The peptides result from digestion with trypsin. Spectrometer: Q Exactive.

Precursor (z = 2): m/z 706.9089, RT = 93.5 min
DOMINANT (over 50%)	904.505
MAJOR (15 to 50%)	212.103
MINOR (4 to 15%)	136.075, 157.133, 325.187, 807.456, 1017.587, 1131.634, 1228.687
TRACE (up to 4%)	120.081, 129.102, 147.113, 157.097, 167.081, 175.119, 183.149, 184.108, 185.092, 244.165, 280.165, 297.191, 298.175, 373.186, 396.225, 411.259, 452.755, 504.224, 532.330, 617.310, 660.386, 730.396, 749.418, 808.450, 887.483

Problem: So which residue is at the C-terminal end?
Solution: The residue is arginine (R).

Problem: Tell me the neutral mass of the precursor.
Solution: 1411.803 Da. Working: subtract the proton mass 1.00728 from the m/z, then multiply by 2.

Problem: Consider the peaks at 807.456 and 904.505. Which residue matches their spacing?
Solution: The residue matching the gap of 97.049 is proline (P), residue mass 97.053.

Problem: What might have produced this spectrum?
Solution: AIPNIPFQMLLR
Confidence in the match: 0.99

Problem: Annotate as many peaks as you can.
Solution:
- 120.081: Imm-F
- 157.133: a2+
- 175.119: y1+
- 184.108: int. PN-CO
- 212.103: int. PN
- 325.187: int. IPN
- 373.186: int. PFQ
- 396.225: b4+
- 452.755: y7++
- 504.224: int. PFQM
- 532.330: y4+
- 617.310: int. PFQML
- 660.386: y5+
- 730.396: int. PFQMLL
- 807.456: y6+
- 887.483: y7-NH3+
- 904.505: y7+
- 1017.587: y8+
- 1131.634: y9+
- 1228.687: y10+

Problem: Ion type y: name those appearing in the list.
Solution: y1, y4, y5, y6, y7, y8, y9 and y10.